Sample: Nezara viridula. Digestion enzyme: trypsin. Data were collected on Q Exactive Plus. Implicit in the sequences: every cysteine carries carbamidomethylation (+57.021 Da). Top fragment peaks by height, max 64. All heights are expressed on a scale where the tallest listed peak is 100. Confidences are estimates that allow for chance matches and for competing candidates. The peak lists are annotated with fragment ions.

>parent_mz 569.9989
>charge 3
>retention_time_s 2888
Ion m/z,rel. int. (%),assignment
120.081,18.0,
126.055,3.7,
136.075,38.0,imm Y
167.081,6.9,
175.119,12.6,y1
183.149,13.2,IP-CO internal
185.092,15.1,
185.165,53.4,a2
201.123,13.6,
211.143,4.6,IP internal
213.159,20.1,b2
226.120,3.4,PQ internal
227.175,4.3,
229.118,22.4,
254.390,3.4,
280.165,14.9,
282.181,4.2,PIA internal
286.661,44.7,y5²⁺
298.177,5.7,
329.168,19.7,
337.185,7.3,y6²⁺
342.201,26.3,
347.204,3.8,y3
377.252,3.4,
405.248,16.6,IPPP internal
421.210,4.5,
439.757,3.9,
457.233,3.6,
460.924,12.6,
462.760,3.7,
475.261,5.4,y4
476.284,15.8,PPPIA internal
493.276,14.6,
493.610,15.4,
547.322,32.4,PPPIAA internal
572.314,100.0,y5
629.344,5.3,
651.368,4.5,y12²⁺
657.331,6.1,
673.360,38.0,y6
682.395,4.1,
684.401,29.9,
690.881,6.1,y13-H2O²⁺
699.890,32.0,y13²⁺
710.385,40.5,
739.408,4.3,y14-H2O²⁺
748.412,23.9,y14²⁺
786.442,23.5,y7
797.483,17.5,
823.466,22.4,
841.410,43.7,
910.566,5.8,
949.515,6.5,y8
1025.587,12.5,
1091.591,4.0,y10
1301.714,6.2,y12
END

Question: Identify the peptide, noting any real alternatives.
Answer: VIPPPIAAYLTPQTAR
Reliability: 99%

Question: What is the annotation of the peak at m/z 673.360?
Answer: m/z 673.360 = y6; the last 6 residues (TPQTAR), charge 1+.

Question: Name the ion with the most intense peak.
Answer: The peak at m/z 572.314 is assigned to y5, which represents the last 5 residues (PQTAR), charge 1+.

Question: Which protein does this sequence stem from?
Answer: RRM domain-containing protein (NEZAVI_LOCUS14649, A0A9P0MY69), residues 211 to 226.

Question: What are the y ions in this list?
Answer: y1, y3, y4, y5, y6, y7, y8, y10, y12, y13 and y14.